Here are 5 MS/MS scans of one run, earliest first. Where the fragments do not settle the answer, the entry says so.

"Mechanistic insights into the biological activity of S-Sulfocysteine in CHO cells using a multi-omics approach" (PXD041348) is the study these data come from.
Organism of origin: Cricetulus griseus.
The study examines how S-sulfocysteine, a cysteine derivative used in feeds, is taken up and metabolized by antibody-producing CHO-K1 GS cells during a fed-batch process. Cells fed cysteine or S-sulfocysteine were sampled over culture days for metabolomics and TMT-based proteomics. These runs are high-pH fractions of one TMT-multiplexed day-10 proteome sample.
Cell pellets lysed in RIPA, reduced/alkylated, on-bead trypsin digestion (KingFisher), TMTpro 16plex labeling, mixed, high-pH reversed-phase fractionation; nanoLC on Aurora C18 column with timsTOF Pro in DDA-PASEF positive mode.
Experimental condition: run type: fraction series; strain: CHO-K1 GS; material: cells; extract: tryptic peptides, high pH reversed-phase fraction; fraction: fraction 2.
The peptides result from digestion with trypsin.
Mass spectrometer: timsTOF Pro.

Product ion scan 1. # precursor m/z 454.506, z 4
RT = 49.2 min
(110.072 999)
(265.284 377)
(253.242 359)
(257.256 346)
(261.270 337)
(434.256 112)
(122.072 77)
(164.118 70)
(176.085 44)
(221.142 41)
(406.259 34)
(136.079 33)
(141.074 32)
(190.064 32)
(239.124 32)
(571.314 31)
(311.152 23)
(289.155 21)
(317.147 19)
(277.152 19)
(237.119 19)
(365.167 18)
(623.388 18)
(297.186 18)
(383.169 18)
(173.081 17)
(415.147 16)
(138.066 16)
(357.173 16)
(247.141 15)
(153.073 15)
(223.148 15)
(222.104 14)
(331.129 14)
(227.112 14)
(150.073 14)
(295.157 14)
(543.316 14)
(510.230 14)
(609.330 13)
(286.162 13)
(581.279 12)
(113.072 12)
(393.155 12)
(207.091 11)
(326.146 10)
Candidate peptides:
#1 [TMTpro]-EHVGTDHLGNK[TMTpro] (weak)
Observed mass: 1813.995 Da
Assignments: imm. H at 110.072 | b2-H2O++ at 277.152 | b2++ at 286.162 | a1 at 406.259 | b1 at 434.256 | a2 at 543.316 | b2 at 571.314

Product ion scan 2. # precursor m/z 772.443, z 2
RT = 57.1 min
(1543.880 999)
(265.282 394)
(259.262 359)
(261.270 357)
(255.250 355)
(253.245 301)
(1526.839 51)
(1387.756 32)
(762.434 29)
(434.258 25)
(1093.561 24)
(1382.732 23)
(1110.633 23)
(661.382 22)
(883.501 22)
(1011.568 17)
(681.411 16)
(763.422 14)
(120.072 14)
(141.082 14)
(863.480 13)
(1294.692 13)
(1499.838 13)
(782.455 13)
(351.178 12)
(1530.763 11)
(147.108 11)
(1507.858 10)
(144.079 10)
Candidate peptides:
#1 [TMTpro]-EVQTTTEK[TMTpro] (strong)
Monoisotopic mass: 1542.8750 Da
Observed mass: 1542.871 Da
Assignments: b1 at 434.258 | b3 at 661.382 | y3 at 681.411 | b4 at 762.434 | y4 at 782.455 | b5 at 863.480 | y5 at 883.501 | y6 at 1011.568 | b7 at 1093.561 | y7 at 1110.633 | precursor at 1543.880

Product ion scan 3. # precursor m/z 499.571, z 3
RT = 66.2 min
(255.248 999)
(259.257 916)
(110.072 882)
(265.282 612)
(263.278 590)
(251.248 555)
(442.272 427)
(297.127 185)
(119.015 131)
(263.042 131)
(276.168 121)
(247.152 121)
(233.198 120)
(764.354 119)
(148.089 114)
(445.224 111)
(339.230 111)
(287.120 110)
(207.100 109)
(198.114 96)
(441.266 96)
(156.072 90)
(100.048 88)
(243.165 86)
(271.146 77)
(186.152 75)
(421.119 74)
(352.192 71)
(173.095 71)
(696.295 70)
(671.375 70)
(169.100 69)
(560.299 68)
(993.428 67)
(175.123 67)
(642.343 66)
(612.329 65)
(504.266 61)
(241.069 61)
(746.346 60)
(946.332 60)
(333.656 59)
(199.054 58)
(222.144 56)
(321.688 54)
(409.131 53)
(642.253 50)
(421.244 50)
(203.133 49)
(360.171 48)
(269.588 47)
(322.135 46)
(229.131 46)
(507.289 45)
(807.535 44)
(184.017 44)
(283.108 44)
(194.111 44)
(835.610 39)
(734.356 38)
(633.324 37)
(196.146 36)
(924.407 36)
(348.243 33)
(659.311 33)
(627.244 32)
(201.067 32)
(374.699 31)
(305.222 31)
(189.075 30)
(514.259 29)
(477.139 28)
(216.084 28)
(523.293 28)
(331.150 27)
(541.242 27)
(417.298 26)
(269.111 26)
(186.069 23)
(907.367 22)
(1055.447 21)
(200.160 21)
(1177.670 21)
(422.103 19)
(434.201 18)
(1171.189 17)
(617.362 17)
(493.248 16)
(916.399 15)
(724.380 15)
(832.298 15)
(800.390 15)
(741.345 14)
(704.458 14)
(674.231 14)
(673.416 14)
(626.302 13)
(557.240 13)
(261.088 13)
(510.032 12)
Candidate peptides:
#1 [TMTpro]-HMC[Carbamidomethyl]MELDTR (very strong)
Monoisotopic mass: 1495.6906 Da
Observed mass: 1495.691 Da
Assignments: imm. H at 110.072 | y2 at 276.168 | b1 at 442.272 | y5 at 633.324 | y6-H2O at 746.346 | y6 at 764.354 | y7-NH3 at 907.367 | y7 at 924.407 | b5 at 993.428 | y8 at 1055.447

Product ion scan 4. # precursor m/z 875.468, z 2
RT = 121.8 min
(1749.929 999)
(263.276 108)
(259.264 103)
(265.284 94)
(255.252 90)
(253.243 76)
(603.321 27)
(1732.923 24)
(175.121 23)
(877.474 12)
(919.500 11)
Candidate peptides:
#1 [TMTpro]-LSGLEDLDLSNNR (strong)
Monoisotopic mass: 1748.9229 Da
Observed mass: 1748.921 Da
Assignments: y1 at 175.121 | y5 at 603.321 | b6 at 919.500 | precursor at 1749.929

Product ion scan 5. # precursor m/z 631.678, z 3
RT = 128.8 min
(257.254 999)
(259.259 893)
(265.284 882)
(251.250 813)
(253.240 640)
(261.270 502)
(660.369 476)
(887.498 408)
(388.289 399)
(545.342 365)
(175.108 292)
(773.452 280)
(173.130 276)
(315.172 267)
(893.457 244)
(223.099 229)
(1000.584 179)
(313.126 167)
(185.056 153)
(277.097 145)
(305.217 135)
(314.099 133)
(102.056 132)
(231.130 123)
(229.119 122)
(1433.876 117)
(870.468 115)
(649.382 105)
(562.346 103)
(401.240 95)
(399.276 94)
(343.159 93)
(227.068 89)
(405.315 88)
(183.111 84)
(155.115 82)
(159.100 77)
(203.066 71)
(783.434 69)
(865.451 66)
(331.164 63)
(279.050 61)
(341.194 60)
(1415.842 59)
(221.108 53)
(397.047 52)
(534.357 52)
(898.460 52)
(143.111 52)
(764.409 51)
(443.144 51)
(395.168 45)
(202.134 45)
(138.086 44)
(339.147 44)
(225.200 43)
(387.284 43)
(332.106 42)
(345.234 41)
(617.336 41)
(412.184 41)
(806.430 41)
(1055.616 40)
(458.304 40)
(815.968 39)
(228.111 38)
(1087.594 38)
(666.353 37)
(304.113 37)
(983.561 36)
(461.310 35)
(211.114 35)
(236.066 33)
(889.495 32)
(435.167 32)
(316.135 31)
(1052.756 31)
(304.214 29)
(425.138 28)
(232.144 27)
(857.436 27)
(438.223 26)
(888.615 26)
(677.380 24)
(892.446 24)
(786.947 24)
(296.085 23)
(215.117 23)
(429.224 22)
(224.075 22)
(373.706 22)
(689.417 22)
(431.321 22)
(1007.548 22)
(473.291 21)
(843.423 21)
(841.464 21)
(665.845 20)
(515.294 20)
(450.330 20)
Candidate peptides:
#1 [Acetyl]-SDSEK[TMTpro]LNLDSIIGR (very strong)
Monoisotopic mass: 1892.0176 Da
Taxon: Cricetulus griseus
Observed mass: 1892.012 Da
Assignments: a1 at 102.056 | y2-NH3 at 215.117 | b2-H2O at 227.068 | y2 at 232.144 | a3 at 304.113 | intact tag at 305.217 | b3-H2O at 314.099 | b3 at 332.106 | internal NLD at 343.159 | b5-H2O++ at 438.223 | b4-H2O at 443.144 | y4 at 458.304 | y5 at 545.342 | b8++ at 617.336 | internal SEK[TMTpro] at 649.382 | y6 at 660.369 | b9-H2O++ at 665.845 | internal DSEK[TMTpro] at 764.409 | y7 at 773.452 | y12-H2O++ at 815.968 | y8-NH3 at 870.468 | y8 at 887.498 | b5 at 893.457 | y9-NH3 at 983.561 | y9 at 1000.584 | y10-NH3 at 1415.842